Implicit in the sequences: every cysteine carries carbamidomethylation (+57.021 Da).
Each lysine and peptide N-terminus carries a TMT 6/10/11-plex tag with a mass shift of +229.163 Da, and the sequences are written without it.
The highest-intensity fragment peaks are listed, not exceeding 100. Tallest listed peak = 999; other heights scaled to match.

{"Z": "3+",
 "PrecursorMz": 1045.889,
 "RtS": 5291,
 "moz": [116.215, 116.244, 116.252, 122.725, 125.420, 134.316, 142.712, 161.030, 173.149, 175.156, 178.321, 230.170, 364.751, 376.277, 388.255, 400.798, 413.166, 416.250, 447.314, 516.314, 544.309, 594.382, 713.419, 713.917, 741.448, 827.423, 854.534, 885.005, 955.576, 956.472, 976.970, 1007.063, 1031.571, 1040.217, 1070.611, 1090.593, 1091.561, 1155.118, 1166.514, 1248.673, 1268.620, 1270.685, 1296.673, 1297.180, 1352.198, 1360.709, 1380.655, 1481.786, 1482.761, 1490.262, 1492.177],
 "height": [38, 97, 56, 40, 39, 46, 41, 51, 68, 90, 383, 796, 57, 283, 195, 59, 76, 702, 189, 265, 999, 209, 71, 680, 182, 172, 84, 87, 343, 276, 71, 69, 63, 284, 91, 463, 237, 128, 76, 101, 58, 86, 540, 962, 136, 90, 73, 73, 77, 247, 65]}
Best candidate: WQPGEEPAGSVVQDSRLDTIFFAK
Chance of being right: 0.99
Mods: only the fixed ones
Calculated monoisotopic mass: 3134.6442 Da
Share of listed intensity explained: 78%
Bonds covered: 14 of 23
Taxon: Homo sapiens
Precursor neutral mass: 3134.645 Da
Order not fixed by the main ion series: P3-E5, P7-S10, V12-D14, S15-L17
Peak labels: 230.170 -> cleaved tag | 376.277 -> y1 | 388.255 -> a1 | 413.166 -> PGEE internal | 416.250 -> b1 | 447.314 -> y2 | 516.314 -> a2 | 544.309 -> b2 | 594.382 -> y3 | 713.917 -> y10 2+ | 741.448 -> y4 | 827.423 -> b5 | 854.534 -> y5 | 885.005 -> y13 2+ | 955.576 -> y6 | 956.472 -> b6 | 1040.217 -> precursor-NH3 3+ | 1070.611 -> y7 | 1090.593 -> y18 2+ | 1155.118 -> y19 2+ | 1268.620 -> b10 | 1296.673 -> y22 2+ | 1297.180 -> y22 2+ isotope | 1352.198 -> y23-NH3 2+ | 1360.709 -> y23 2+

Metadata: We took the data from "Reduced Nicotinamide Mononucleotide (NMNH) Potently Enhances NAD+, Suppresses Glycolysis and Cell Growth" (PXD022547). Sample origin: Homo sapiens. Recorded for this sample: material: cultured cells. Proteins were digested with trypsin. Instrument and fragmentation method: Orbitrap Fusion Lumos, HCD.